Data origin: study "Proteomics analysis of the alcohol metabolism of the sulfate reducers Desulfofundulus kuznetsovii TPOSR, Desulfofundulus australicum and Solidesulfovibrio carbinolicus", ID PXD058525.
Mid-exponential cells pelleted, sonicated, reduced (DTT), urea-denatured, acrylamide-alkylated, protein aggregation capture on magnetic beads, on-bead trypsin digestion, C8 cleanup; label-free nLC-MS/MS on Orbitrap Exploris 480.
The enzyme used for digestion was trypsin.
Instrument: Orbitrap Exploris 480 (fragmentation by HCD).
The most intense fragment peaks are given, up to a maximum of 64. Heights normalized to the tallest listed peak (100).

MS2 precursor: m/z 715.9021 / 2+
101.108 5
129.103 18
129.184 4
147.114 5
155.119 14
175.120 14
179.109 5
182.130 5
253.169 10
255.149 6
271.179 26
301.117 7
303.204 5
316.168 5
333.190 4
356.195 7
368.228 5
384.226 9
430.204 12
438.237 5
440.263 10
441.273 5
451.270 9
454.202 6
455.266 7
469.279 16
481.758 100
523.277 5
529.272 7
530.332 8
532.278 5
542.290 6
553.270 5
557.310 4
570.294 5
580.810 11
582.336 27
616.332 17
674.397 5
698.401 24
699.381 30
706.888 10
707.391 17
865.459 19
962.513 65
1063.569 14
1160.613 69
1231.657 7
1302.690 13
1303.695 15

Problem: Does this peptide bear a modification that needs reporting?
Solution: The answer is no.

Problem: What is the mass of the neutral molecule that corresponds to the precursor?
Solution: 1429.790 Da, from (m/z − 1.00728) × 2.

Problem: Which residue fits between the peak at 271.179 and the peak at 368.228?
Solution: The separation is 97.049, consistent with proline (P) at residue mass 97.053.

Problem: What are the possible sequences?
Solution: KAAPTPPADAAPAPR
How sure: good
Runners-up: n/a

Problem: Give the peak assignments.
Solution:
* 101.108 = a1
* 175.120 = y1
* 182.130 = b2-H2O
* 253.169 = b3-H2O
* 255.149 = y2-NH3
* 271.179 = b3
* 368.228 = b4
* 440.263 = y4
* 451.270 = b5-H2O
* 469.279 = b5
* 481.758 = y10^2
* 523.277 = y11-H2O^2
* 532.278 = y11^2
* 580.810 = y12^2
* 582.336 = y6
* 616.332 = y13^2
* 706.888 = prec-H2O^2
* 707.391 = prec-NH3^2
* 865.459 = y9
* 962.513 = y10
* 1063.569 = y11
* 1160.613 = y12
* 1231.657 = y13
* 1302.690 = y14
* 1303.695 = y14+i

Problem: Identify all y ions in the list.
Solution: y1, y4, y6, y9, y10, y11, y12, y13 and y14.